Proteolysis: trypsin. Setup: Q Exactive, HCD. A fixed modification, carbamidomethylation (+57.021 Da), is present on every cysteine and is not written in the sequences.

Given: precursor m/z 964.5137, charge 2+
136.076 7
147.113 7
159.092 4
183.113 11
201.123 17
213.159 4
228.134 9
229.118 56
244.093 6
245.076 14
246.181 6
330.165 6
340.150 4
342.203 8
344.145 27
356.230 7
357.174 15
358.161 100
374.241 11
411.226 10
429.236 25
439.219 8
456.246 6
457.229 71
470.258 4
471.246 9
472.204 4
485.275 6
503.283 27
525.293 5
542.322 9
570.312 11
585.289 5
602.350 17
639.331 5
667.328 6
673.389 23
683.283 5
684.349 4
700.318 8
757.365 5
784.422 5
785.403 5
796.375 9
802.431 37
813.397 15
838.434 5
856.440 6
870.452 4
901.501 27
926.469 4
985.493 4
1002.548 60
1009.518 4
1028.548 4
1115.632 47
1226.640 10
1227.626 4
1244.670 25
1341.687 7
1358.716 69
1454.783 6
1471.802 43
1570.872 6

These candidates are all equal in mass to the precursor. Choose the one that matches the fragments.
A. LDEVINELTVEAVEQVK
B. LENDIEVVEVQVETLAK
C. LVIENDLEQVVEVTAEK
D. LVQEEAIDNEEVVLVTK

A

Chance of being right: 0.99
Peak labels: y1 = 147.113, y2 = 246.181, y3 = 374.241, y4 = 503.283, y5 = 602.350, y6 = 673.389, y7 = 802.431, y8 = 901.501, y9 = 1002.548, y10 = 1115.632, y11 = 1244.670, y12 = 1358.716, y13 = 1471.802, y14 = 1570.872, b2 = 229.118, b3 = 358.161, b4 = 457.229, b5 = 570.312, b7 = 813.397, y3-H2O = 356.230, y4-H2O = 485.275, y7-H2O = 784.422, y7-NH3 = 785.403, y12-NH3 = 1341.687, y13-NH3 = 1454.783, b3-H2O = 340.150, b4-H2O = 439.219, b6-NH3 = 667.328, b7-NH3 = 796.375, b9-H2O = 1009.518, a2 = 201.123, a3 = 330.165, a4 = 429.236, a5 = 542.322, internal VI = 213.159, internal IN = 228.134, internal NE = 244.093, internal DE = 245.076, internal EVI = 342.203, internal DEV = 344.145, internal EVIN = 456.246, internal INEL = 470.258